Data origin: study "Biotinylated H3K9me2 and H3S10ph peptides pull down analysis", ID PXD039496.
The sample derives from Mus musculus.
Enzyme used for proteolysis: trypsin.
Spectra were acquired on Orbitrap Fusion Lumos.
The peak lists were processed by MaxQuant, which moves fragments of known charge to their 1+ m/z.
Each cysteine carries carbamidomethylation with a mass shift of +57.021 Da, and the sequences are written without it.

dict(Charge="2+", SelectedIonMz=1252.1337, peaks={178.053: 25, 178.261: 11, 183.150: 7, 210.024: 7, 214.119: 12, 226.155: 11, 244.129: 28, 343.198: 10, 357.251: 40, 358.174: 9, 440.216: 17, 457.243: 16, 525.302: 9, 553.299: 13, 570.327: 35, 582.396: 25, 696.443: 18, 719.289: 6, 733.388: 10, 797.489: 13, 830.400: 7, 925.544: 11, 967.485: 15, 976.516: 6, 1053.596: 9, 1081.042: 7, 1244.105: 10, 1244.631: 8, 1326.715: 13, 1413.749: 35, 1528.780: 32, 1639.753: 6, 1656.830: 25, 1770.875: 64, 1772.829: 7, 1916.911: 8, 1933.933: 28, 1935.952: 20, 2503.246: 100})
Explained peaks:
- y3, 357.251
- y5, 582.396
- y6, 696.443
- y7, 797.489
- y8, 925.544
- y9, 1053.596
- y11, 1326.715
- y12, 1413.749
- y13, 1528.780
- y14, 1656.830
- y15, 1770.875
- y16, 1933.933
- y16(2+), 967.485
- y18(2+), 1081.042
- b3, 244.129
- b4, 343.198
- b5, 457.243
- b6, 570.327
- b7, 733.388
- y16-NH3, 1916.911
- b5-NH3, 440.216
- b6-NH3, 553.299
- b8-NH3, 830.400
- precursor, 2503.246
- internal-VN, 214.119
- internal-PK, 226.155
- internal-QQT, 358.174
First choice: SGVVNIYNQDSCLQQTNPKPIK - 99%
PTMs: only the fixed ones
Calculated monoisotopic mass: 2502.2537 Da
Mass error: -0.3 ppm
Backbone bonds with an ion: 15 of 21
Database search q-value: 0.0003
Source protein: U3 small nucleolar RNA-associated protein 18 homolog (Utp18, Q5SSI6)
Position in protein: 442-463
Species: Mus musculus
Observed mass: 2502.253 Da
Order not fixed by the main ion series: S1-V3, C12-L13, P18-K19, P20-K22